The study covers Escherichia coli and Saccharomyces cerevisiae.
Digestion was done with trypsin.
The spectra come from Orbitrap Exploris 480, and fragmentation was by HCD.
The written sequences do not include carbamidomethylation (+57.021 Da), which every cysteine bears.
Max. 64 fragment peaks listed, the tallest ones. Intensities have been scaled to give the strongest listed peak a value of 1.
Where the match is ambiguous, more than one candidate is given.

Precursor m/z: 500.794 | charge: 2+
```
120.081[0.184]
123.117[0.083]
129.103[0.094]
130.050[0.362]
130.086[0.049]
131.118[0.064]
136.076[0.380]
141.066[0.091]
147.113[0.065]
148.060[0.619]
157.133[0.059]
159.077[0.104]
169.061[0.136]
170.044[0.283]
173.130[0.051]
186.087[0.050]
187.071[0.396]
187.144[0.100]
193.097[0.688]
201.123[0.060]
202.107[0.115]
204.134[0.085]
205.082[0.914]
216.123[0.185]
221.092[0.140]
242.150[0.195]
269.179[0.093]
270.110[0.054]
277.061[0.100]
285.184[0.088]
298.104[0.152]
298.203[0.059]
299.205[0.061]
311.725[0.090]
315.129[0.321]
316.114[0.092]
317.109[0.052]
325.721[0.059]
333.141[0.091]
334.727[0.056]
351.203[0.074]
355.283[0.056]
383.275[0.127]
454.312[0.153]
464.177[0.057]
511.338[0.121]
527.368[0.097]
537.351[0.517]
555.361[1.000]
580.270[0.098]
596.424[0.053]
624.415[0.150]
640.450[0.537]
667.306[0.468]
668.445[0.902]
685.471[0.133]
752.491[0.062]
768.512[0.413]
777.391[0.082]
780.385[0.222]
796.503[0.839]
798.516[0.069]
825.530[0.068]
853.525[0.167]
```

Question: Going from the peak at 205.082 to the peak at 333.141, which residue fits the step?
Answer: The gap is 128.059, which matches glutamine (Q), residue mass 128.059.

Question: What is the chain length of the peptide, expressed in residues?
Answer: Its length is 9 residues.

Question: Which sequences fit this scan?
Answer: RIIATLQGE
Confidence in the match: confident, 99%

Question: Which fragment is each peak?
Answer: 130.050 [y1-H2O+], 148.060 [y1+], 186.087 [int(QG)], 187.071 [y2-H2O+], 205.082 [y2+], 242.150 [int(LQ)], 269.179 [b5-H2O++], 315.129 [y3-H2O+], 316.114 [y3-NH3+], 325.721 [b6-H2O++], 333.141 [y3+], 334.727 [b6++], 355.283 [a3+], 383.275 [b3+], 454.312 [b4+], 527.368 [a5+], 537.351 [b5-H2O+], 555.361 [b5+], 640.450 [a6+], 668.445 [b6+], 768.512 [a7+], 796.503 [b7+], 825.530 [a8+], 853.525 [b8+]

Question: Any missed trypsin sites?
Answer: The enzyme failed to cut after R1, giving a count of 1.

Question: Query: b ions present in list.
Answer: b3, b4, b5, b6, b7 and b8.

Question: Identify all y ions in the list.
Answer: y1, y2 and y3.

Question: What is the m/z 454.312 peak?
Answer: You are looking at b4+ at m/z 454.312, which corresponds to the first 4 residues (RIIA), charge 1+.